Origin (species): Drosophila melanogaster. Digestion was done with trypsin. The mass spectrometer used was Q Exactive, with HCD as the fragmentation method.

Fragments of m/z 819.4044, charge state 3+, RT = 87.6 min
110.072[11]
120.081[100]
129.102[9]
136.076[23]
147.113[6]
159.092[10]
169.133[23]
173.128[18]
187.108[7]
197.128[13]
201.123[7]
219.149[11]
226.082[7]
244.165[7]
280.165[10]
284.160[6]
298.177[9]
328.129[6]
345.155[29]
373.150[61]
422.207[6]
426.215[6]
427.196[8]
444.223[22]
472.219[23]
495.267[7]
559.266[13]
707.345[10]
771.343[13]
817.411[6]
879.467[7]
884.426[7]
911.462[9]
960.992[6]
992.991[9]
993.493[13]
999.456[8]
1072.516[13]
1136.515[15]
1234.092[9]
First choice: [-17.0265]-QNFVYSATLTLVHDLPDHM[+15.9949]QK, 99%
PTMs: cyclisation to pyroglutamate on the N-terminus and oxidation on M19; Molecular formula: C110H166N28O34S; Precursor error: +2.9 ppm; Explained intensity: 73%; Backbone bonds with an ion: 11 of 20; From protein: ATP-dependent RNA helicase (cg9143, Q6NQY9); Measured neutral mass: 2455.191 Da
Peak annotations: 110.072: imm H, 120.081: imm F, 129.102: y1-H2O, 136.076: imm Y, 147.113: y1, 226.082: b2, 345.155: a3, 373.150: b3, 422.207: y3, 444.223: a4, 472.219: b4, 495.267: y4-CH4SO, 559.266: y4, 707.345: y6-CH4SO, 771.343: y6, 879.467: y16-CH4SO++, 884.426: y7, 911.462: y16++, 960.992: y17-CH4SO++, 992.991: y17++, 993.493: y17++ M+1, 999.456: y8, 1072.516: y9-CH4SO, 1136.515: y9